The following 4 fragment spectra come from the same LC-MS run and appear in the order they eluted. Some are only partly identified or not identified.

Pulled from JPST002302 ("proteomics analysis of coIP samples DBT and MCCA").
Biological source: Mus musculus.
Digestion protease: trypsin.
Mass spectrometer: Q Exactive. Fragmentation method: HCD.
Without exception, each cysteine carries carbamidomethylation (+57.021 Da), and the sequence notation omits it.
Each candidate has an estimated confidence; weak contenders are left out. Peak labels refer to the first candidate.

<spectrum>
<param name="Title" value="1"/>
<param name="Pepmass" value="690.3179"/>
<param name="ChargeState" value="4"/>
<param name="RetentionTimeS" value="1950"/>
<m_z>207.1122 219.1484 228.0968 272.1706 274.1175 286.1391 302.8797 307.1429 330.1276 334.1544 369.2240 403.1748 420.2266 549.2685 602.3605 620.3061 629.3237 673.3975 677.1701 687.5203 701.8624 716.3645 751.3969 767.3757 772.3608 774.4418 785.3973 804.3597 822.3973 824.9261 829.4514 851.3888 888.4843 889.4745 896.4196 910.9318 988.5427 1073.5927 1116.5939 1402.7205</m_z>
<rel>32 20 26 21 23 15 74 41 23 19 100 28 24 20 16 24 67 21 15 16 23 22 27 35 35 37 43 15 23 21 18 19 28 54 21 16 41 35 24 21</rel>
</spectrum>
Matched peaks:
228.0968 b3-H2O
307.1429 y2
420.2266 y3
549.2685 y4
620.3061 y5
629.3237 b7
767.3757 y6
896.4196 y7
Peptide: SSAAQAIHPGYGFLSENMEFAELCK selected as M+1, 50% / SSAAQAIHPGYGFLSEN(+0.98)MEFAELCK, 25% / SSAAQ(+0.98)AIHPGYGFLSENMEFAELCK, 5%
Measured neutral mass: 2757.242 Da (M+1 peak)

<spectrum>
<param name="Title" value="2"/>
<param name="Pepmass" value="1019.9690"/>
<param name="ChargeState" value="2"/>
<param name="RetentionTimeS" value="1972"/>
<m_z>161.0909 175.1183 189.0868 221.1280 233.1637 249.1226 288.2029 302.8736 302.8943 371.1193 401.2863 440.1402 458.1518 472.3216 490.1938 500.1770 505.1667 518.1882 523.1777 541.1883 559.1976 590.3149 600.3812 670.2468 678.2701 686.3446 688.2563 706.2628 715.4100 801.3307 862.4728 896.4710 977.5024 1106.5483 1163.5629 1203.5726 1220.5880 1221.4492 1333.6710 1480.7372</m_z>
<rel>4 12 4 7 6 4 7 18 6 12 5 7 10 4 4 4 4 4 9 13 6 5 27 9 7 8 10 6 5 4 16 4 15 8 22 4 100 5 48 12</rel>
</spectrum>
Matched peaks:
161.0909 a2
175.1183 y1
189.0868 b2
221.1280 int(TF-CO)
249.1226 int(TF)
288.2029 y2
371.1193 int(TN(-17.03)GD)
401.2863 y3
440.1402 b5-H2O
458.1518 b5
472.3216 y4
541.1883 b6-H2O
559.1976 b6
600.3812 y5
678.2701 a7
688.2563 b7-H2O
706.2628 b7
715.4100 y6
801.3307 b8-H2O
862.4728 y7
977.5024 y8
1106.5483 y9
1163.5629 y10
1203.5726 y11-NH3
1220.5880 y11
1333.6710 y12
1480.7372 y13
Peptide: STN(-17.03)GDTFLGGEDFDQALLR, 70%
Measured neutral mass: 2037.923 Da

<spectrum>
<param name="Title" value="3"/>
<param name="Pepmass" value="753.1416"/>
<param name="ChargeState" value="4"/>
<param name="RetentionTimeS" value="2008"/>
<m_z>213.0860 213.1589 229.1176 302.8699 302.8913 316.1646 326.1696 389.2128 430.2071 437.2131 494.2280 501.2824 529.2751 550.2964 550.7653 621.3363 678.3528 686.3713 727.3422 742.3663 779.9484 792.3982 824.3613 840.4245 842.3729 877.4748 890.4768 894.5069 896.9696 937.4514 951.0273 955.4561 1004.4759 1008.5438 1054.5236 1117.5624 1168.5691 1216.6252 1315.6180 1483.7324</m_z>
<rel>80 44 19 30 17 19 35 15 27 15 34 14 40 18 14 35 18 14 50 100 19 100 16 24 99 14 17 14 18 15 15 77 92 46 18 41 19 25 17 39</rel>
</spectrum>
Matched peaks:
213.0860 int(PD)
213.1589 int(LV)
229.1176 int(DL)
316.1646 int(PAF)
326.1696 int(PDL)
389.2128 y4
430.2071 int(PAFN)
437.2131 b4
494.2280 b10-NH3++
529.2751 int(PAFNV)
550.2964 b5
550.7653 b11-NH3++
621.3363 b6
678.3528 b7
727.3422 y8
742.3663 y15++
792.3982 b8
824.3613 y9-H2O
840.4245 y17++
842.3729 y9
896.9696 y18++
937.4514 y10-H2O
955.4561 y10
1004.4759 b10
1054.5236 y11
1117.5624 b11
1168.5691 y12
1216.6252 b12
1483.7324 y15
Peptide: HIADLAGNPDLVLPVPAFNVIN(+0.98)GGSHAGNK selected as M+1, 90%
Mods: deamidation on N22
Molecular formula: C134H210N38O41
Measured neutral mass: 3008.537 Da (M+1 peak)
Order not shown by the fragments: H1-D4, P9-D10, P14-V15, P16-F18, G23-H26, A27-K30

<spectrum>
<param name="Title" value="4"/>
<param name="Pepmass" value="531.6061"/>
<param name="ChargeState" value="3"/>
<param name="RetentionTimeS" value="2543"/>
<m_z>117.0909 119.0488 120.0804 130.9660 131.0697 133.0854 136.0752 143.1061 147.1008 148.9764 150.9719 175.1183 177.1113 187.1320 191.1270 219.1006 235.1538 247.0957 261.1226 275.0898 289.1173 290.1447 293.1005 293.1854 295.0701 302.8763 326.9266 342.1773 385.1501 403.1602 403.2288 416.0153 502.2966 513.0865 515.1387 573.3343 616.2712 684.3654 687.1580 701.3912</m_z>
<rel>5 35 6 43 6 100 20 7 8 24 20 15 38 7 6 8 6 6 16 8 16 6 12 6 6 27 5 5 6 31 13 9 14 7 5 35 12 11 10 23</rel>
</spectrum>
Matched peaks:
120.0804 F immonium
136.0752 Y immonium
175.1183 y1
261.1226 a2
289.1173 b2
290.1447 y2
385.1501 b3-H2O
403.1602 b3
403.2288 y3
502.2966 y4
573.3343 y5
616.2712 b6
684.3654 y6-NH3
701.3912 y6
Peptide: (+26.02)-DFNVGGYIQAVLDR, 85%
Mods: an acetaldehyde adduct on the N-terminus
Measured neutral mass: 1591.796 Da
Order not shown by the fragments: D1-F2, V4-G6, Y7-I8